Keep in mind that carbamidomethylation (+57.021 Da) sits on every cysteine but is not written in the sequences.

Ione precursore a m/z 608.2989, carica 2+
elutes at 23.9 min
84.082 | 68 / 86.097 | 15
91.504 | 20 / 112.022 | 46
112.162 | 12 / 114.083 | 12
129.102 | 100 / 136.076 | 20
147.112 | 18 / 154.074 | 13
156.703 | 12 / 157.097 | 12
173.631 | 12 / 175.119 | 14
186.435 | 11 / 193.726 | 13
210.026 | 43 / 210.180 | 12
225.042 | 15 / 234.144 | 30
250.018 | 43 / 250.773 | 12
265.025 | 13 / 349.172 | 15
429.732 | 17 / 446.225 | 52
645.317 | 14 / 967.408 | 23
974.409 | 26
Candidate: KISYYDPDSK
ID confidence: 99%
Mods: none; Calculated mass: 1214.5819 Da; Precursor mass error: +1.1 ppm; Share of listed intensity explained: 48%; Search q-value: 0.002; Measured neutral mass: 1214.583 Da; Cleavage: one end was not made by the enzyme; Order not shown by the fragments: K1-I2, S3-D6
Ion assignments:
K-NH3 immonium	84.082
L/I immonium	86.097
y1-H2O	129.102
Y immonium	136.076
y1	147.112
y2	234.144
y3	349.172
y4	446.225
y8	974.409

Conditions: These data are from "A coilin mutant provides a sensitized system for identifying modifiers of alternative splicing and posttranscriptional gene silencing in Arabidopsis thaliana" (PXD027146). This one is from Arabidopsis thaliana. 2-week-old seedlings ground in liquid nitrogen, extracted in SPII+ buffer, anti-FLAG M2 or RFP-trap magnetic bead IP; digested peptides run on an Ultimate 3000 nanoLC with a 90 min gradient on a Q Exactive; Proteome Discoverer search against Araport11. Experimental condition: strain: Col-0; material: seedlings; time: 2 weeks old. The digesting enzyme was trypsin. Fragmentation was carried out by HCD, with Q Exactive as the instrument.